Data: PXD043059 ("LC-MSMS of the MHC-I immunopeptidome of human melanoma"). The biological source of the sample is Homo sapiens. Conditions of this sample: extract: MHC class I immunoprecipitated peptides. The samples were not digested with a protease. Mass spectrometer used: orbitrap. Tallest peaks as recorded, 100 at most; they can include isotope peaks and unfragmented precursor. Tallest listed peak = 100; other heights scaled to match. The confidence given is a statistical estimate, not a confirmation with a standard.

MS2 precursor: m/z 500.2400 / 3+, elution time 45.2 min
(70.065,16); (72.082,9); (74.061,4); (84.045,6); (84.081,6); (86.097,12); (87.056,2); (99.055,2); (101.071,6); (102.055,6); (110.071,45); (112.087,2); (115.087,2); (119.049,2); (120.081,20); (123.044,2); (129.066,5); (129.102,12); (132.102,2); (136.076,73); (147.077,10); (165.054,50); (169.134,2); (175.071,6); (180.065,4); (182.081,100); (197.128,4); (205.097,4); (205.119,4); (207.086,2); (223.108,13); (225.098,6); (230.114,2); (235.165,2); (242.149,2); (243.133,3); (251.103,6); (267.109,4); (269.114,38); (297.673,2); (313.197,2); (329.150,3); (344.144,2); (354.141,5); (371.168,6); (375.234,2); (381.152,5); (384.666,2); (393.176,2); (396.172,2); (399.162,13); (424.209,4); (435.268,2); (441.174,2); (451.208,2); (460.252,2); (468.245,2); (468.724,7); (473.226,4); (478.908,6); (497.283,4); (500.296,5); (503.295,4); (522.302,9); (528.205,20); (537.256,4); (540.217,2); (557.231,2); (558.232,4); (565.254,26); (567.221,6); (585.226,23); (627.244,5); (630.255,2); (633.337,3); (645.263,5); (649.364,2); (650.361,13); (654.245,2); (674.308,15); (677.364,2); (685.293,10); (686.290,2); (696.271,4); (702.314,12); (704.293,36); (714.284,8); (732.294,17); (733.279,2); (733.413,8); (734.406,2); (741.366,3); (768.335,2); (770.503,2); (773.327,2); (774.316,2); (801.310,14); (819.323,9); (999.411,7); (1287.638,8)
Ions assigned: immonium Y = 136.076, immonium H = 110.071, b4 = 565.254, immonium F = 120.081, y5 = 650.361, immonium L/I = 86.097, b5 = 702.314, b5-NH3 = 685.293, y4 = 522.302, precursor-CH4SO+++ = 478.908, immonium Q = 101.071, immonium Q-NH3 = 84.045, a4 = 537.256, y5-NH3 = 633.337, immonium R-NH3 = 112.087, b3 = 451.208, y3 = 435.268, immonium N = 87.056
Proposed peptide: RYMNHM(+15.99)QSLRF 99%
Molecular formula: C64H99N21O17S2
Theoretical neutral mass: 1497.6969 Da
Protein's organism: Homo sapiens
Stretches of unproven order: R1-M3, L9-F11